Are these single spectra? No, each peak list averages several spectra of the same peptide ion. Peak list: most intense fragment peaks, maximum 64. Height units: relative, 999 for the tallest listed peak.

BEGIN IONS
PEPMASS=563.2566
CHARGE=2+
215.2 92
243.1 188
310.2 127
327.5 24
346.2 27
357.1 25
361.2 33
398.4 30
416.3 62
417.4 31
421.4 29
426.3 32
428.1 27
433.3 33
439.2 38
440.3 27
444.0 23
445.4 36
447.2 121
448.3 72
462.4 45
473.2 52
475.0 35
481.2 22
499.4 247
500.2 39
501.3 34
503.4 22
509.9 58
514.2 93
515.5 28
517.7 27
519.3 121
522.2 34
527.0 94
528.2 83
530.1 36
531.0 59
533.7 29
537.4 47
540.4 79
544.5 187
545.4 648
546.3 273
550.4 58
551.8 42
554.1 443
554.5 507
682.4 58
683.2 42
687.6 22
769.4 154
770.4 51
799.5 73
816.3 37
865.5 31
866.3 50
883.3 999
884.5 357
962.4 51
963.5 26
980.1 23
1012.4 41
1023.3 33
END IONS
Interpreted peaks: 215.2 a2+ | 243.1 b2+ | 310.2 y2+ | 357.1 b3+ | 426.3 b4-H2O+ | 439.2 y3+ | 540.4 b5-H2O+ | 554.5 precursor-H2O++ | 682.4 y5+ | 769.4 y6+ | 770.4 y6+ M+1 | 816.3 b7+ | 883.3 y7+ | 962.4 b8-NH3+ | 963.5 b8-NH3+ M+1 | 1012.4 y8+
ID: LENSNEEYK (99%)
Modifications: none | Elemental formula: C47H72N12O20 | Theoretical neutral mass: 1124.4986 Da | Intensity explained: 38%

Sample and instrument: The sample was obtained from Schizosaccharomyces pombe. Fragmentation by CID. Expect fragment mass errors of up to 0.5 m/z.